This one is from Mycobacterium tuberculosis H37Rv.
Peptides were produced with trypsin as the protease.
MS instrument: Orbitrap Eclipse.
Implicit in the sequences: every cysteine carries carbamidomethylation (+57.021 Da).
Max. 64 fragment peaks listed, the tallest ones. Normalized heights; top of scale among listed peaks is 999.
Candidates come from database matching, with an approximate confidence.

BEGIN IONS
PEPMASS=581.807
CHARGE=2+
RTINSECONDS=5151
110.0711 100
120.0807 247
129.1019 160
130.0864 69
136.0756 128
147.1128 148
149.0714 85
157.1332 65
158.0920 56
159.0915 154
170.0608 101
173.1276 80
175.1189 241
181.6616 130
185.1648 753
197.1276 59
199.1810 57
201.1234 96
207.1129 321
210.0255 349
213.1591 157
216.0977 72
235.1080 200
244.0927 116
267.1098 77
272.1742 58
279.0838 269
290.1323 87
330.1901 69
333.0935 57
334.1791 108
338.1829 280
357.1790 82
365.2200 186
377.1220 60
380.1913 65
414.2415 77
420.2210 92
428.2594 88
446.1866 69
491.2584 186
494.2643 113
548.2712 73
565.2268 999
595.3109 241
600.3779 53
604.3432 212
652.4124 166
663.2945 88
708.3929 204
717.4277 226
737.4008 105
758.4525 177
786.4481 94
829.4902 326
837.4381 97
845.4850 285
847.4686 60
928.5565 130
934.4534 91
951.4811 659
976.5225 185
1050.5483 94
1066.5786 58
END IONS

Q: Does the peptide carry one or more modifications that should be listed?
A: None.

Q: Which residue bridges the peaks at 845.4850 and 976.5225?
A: Peak-to-peak difference 131.0375; matches methionine (M), residue mass 131.0405.

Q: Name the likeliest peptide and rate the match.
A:
* WMQLLATSGR: 0.99

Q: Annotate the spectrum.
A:
- y1, 175.1189
- y4, 420.2210
- y5, 491.2584
- y6, 604.3432
- y7, 717.4277
- y8, 845.4850
- y9, 976.5225
- b3, 446.1866
- y1-NH3, 158.0920
- y8-H2O^2, 414.2415
- a2, 290.1323
- Imm-W, 159.0915

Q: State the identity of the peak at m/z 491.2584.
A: The ion observed at m/z 491.2584 is y5. It represents the last 5 residues (ATSGR), charge 1+.